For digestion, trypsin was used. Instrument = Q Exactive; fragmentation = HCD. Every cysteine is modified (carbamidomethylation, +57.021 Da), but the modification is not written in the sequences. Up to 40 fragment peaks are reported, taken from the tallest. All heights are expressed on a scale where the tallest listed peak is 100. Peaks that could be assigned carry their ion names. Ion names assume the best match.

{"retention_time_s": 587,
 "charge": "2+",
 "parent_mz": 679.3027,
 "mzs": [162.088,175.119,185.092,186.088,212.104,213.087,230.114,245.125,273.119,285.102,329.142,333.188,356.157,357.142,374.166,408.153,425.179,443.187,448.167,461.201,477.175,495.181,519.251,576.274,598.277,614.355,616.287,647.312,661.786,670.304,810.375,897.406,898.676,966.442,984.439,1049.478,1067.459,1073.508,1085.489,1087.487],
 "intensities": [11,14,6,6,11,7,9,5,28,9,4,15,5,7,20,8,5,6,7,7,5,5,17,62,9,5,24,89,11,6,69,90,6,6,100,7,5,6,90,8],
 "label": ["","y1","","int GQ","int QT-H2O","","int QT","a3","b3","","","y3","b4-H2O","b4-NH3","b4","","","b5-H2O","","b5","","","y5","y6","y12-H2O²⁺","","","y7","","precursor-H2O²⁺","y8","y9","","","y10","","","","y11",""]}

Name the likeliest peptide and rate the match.
- SGQTSSYAGGESAR | 99%

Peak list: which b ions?
b3, b4 and b5.

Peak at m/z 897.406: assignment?
That's y9 at m/z 897.406, in other words the last 9 residues (SYAGGESAR), charge 1+.

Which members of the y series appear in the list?
y1, y3, y5, y6, y7, y8, y9, y10 and y11.

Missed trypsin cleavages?
Missed cleavages: none.